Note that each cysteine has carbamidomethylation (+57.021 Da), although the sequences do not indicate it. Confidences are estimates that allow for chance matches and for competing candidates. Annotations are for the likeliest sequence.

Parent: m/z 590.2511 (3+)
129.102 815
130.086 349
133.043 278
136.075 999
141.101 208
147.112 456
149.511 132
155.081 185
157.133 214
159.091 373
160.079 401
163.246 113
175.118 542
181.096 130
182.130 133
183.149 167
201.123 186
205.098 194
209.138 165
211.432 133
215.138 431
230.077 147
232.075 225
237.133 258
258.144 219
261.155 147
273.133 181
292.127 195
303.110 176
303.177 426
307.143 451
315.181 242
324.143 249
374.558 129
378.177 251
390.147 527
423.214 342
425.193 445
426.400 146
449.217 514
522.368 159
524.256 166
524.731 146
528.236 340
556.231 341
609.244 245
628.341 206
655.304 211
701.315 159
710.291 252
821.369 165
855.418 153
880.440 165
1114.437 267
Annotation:
147.11	y1+ +K
307.14	y2+ +C
378.18	y3+ +A
449.22	y4+ +A
609.24	y5+ +C
710.29	y6+ +T
1114.44	y9+ +PCF
556.23	b4+
655.30	b5+ +V
129.10	y1-H2O+
130.09	y1-NH3+
205.10	a2+
528.24	a4+
303.11	internal CAA
423.21	internal WHV
425.19	internal TWH
524.26	internal TWHV
133.04	imm. C(cam)
159.09	imm. W
Proposed peptide: MTWHVPCFTCAACK
Match confidence: confident
Elemental formula: C76H113N21O20S4; Monoisotopic mass: 1767.7354 Da; Explained intensity: 44%; Backbone bonds with an ion: 8 of 13; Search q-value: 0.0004; Source protein: PDZ and LIM domain protein 7 (Pdlim7, Q9Z1Z9); Neutral mass: 1767.731 Da; Stretches of unproven order: M1-H4, P6-F8

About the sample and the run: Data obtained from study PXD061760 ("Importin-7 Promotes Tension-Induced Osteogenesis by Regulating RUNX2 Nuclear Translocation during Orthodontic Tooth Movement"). Organism: Rattus norvegicus. Sample conditions: material: bone marrow mesenchymal stem cells (lysate); pull-down: anti-IPO7 antibody; extract: immunoprecipitate. The proteins were cleaved with trypsin. The data come from Q Exactive. Fragments with a clear isotope pattern were recalculated as singly charged ions.